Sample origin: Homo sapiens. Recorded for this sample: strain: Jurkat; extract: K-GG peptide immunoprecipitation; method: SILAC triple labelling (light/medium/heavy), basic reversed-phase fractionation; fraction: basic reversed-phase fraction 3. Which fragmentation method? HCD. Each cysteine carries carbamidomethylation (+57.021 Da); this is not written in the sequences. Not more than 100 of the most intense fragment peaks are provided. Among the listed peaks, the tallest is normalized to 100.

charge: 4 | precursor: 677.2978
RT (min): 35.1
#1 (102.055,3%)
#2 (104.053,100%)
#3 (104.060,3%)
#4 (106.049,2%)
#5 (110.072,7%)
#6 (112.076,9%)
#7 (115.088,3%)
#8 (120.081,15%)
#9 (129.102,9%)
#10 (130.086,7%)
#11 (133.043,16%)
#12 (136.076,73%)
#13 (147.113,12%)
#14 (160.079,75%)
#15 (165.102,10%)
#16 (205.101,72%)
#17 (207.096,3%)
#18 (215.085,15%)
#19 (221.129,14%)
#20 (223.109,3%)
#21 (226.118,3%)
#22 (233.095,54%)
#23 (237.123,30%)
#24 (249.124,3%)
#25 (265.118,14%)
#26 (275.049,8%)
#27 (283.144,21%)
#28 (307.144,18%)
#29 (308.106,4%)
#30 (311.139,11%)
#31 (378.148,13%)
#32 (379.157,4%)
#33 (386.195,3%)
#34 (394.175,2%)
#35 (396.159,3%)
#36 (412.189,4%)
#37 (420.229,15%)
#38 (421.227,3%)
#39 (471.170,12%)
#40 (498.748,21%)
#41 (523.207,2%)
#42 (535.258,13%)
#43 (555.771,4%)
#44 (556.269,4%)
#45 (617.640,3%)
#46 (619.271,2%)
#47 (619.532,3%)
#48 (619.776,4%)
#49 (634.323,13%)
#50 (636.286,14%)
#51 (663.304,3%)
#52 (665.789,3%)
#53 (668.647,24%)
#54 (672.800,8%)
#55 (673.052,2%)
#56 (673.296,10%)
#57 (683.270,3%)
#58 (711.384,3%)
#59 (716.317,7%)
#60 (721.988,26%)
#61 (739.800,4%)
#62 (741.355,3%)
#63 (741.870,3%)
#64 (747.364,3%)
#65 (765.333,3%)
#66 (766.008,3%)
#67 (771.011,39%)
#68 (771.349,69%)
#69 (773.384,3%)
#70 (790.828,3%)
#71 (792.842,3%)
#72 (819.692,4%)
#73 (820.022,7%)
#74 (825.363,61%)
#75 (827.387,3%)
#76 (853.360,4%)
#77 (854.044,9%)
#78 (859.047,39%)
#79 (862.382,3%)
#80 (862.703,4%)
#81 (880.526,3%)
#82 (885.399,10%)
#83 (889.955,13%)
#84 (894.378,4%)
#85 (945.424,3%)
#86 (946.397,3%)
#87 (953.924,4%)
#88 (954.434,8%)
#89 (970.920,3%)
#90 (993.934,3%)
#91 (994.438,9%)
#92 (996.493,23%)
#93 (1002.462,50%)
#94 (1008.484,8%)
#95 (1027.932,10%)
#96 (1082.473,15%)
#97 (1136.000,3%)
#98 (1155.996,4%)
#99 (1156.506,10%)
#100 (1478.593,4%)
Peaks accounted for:
420.229,y3
555.771,y9^2
741.355,y12^2
885.399,y14^2
953.924,y15^2
636.286,y15^3
1002.462,y16^2
668.647,y16^3
1082.473,y17^2
721.988,y17^3
1155.996,y18^2
771.011,y18^3
825.363,y19^3
233.095,b2
396.159,b3
859.047,b20^3
996.493,y8-NH3
498.748,y8-NH3^2
945.424,y15-NH3^2
993.934,y16-NH3^2
215.085,b2-H2O
378.148,b3-H2O
205.101,a2
672.800,prec-H2O^4
673.052,prec-NH3^4
237.123,int TY-CO
265.118,int TY
308.106,int FC
523.207,int PHCQ
102.055,E immonium
104.053,M immonium
110.072,H immonium
120.081,F immonium
133.043,C(cam) immonium
136.076,Y immonium
556.269,y9^2+i
771.349,y18^3+i
954.434,y15^2+i
Peptide: MTYFCPHCQKENPQ[+0.9840]HVDICKL 65% / MTYFCPHCQKEN[+0.9840]PQHVDICKL 15% / MTYFCPHCQ[+0.9840]KENPQHVDICKL 5%
From protein: Endonuclease 8-like 3 (NEIL3, Q8TAT5)